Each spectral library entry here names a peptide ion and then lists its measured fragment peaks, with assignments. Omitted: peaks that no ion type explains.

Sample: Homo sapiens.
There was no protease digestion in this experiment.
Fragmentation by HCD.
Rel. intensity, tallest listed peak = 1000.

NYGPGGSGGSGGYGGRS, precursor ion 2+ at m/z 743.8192
127.087 : 375 (int. GP-CO)
136.076 : 567 (imm. Y)
155.082 : 237 (int. GP)
250.119 : 531 (a2)
261.089 : 223 (b2-NH3)
335.140 : 196 (b3)
376.196 : 308 (y4)
576.761 : 624 (y14²⁺)
740.344 : 234 (y8)
797.361 : 231 (y9)
854.385 : 655 (y10)
941.418 : 539 (y11)
998.435 : 480 (y12)
1055.448 : 1000 (y13)
1152.526 : 651 (y14)
1209.542 : 579 (y15)
P(correct): 0.99

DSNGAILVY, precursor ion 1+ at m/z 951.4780
203.067 : 125 (b2)
242.149 : 124 (int. GAI)
243.109 : 257 (int. NGA)
259.103 : 163 (int. SNG)
281.149 : 116 (y2)
330.141 : 176 (int. SNGA)
356.123 : 191 (b4-H2O)
356.194 : 141 (int. NGAI)
374.131 : 937 (b4)
417.172 : 356 (a5)
427.158 : 248 (b5-H2O)
428.144 : 570 (b5-NH3)
445.169 : 1000 (b5)
530.261 : 132 (a6)
541.228 : 86 (b6-NH3)
558.255 : 234 (b6)
P(correct): 0.99